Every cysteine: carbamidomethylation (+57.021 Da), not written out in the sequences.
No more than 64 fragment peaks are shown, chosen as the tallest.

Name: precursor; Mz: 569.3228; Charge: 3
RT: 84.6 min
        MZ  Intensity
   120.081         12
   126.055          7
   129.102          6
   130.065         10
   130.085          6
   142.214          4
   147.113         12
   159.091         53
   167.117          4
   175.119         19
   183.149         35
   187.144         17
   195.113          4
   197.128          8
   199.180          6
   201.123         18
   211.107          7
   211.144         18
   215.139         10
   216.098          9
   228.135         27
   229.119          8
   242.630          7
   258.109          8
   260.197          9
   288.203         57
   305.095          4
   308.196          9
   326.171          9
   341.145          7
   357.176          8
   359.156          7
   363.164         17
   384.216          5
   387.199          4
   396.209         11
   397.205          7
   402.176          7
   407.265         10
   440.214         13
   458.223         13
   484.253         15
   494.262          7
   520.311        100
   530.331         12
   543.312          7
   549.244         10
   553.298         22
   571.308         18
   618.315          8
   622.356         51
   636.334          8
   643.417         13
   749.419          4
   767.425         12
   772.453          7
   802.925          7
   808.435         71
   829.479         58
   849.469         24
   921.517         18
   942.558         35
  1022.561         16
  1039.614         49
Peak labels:
- 120.081: F immonium
- 129.102: y1-H2O+
- 130.085: y1-NH3+
- 147.113: y1+
- 159.091: W immonium
- 211.107: b2-NH3+
- 228.135: b2+
- 260.197: y2+
- 341.145: QET-H2O internal
- 357.176: b3+
- 359.156: QET internal
- 363.164: TNF internal
- 396.209: y6-NH3++
- 402.176: WTN internal
- 407.265: y3+
- 440.214: b4-H2O+
- 458.223: b4+
- 543.312: a5+
- 549.244: WTNF internal
- 553.298: b5-H2O+
- 571.308: b5+
- 622.356: y5+
- 767.425: b7-H2O+
- 808.435: y6+
- 921.517: y7+
- 1022.561: y8+
Top candidate: VQETILTLWTNFIK
Est. probability: 80%
Close rivals: VQETLLTLWTNFIK - 20%

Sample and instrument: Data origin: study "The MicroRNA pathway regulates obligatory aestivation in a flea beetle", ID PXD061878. Sampled organism(s): Psylliodes chrysocephalus. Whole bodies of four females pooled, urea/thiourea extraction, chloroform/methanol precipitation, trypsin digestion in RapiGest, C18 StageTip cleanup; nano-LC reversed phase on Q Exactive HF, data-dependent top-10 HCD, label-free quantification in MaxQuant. Conditions of this sample: material: whole body, adult females (pool of 4). Digested with trypsin. Precursors were fragmented using HCD.